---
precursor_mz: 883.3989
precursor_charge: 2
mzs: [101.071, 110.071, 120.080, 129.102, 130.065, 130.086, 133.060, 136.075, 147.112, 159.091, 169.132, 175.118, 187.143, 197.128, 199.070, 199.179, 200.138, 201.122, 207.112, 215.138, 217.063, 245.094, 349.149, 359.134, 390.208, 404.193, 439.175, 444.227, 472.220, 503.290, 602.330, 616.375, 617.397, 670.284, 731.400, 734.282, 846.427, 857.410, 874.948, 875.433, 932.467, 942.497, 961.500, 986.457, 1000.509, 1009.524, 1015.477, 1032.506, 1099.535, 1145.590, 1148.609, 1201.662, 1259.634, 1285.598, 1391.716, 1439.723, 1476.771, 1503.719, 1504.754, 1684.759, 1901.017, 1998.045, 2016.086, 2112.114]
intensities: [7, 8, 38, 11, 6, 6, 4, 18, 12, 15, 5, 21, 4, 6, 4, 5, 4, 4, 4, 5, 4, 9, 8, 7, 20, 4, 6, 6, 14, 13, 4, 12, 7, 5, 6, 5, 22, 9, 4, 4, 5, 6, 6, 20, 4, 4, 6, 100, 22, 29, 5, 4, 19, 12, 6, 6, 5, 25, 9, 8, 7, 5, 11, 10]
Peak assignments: 159.09 = immonium W | 175.12 = y1 | 187.14 = IT-28 internal | 197.13 = IT-18 internal | 199.07 = b2-64 | 215.14 = IT internal | 245.09 = PM(ox) internal | 359.13 = PM(ox)N internal | 390.21 = y3 | 472.22 = PM(ox)NI internal | 503.29 = y4 | 616.38 = y5 | 670.28 = b6-64 | 731.40 = y6 | 734.28 = b6 | 846.43 = y7 | 1015.48 = y8-17 | 1032.51 = y8 | 1145.59 = y9 | 1259.63 = y10 | 1439.72 = y12-64 | 1503.72 = y12
Candidate sequences:
* M(ox)DPM(ox)NIWDDIITNR [0.99]
Elemental formula: C74H116N20O26S2; Precursor error: +1.2 ppm; Explained intensity: 51%; Bond coverage: 10 of 13; Taxon: Homo sapiens; Observed mass: 1764.783 Da

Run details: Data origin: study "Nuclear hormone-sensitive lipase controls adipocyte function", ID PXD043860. This one is from Homo sapiens. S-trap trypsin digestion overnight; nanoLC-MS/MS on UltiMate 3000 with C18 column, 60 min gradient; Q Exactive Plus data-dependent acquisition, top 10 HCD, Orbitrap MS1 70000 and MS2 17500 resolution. Digestion was done with trypsin. Note that fragments of known charge are reported as if singly charged.